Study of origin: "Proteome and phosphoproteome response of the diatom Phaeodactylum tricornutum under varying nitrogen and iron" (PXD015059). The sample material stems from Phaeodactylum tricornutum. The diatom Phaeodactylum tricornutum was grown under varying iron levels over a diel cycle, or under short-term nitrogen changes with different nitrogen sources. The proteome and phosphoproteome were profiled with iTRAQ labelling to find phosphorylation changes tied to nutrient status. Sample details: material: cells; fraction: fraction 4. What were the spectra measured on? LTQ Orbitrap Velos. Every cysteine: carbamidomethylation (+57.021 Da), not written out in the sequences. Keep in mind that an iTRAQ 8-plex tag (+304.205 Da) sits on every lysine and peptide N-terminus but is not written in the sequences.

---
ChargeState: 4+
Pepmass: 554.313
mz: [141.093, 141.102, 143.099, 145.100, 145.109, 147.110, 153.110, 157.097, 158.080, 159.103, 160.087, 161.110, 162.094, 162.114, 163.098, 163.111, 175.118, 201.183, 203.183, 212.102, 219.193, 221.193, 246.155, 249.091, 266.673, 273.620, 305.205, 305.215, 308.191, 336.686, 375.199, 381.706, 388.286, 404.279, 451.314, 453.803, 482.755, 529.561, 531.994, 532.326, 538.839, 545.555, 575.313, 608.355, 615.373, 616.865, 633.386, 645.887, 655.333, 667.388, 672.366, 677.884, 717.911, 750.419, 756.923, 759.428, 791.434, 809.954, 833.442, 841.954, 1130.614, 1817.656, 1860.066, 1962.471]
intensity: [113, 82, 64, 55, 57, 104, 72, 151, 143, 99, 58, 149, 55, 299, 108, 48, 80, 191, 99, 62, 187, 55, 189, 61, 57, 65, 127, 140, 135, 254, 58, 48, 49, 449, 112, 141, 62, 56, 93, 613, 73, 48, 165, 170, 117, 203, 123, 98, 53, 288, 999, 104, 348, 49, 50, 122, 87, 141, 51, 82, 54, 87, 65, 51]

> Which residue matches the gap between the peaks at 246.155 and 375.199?
Gap 129.044: glutamate (E), residue mass 129.043.

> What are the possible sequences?
VQTM(ox)TTQKPSLEAR (confidence 99%)

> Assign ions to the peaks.
mz,ion
175.118,y1
246.155,y2
249.091,int. TM(ox)
305.215,cleaved tag
336.686,y6++
375.199,y3
404.279,b1
575.313,y5
608.355,y8-NH3++
615.373,b3-H2O
616.865,y8++
633.386,b3
655.333,y6-NH3
667.388,y9++
672.366,y6
717.911,y10++
759.428,y11-CH4SO++
791.434,y11++
809.954,y12-CH4SO++
833.442,y12-NH3++
841.954,y12++

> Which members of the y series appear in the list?
y1, y2, y3, y5, y6, y8, y9, y10, y11 and y12.

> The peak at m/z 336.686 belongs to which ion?
m/z 336.686 is assigned as y6++, that is, the last 6 residues (PSLEAR), charge 2+.

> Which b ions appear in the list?
b1 and b3.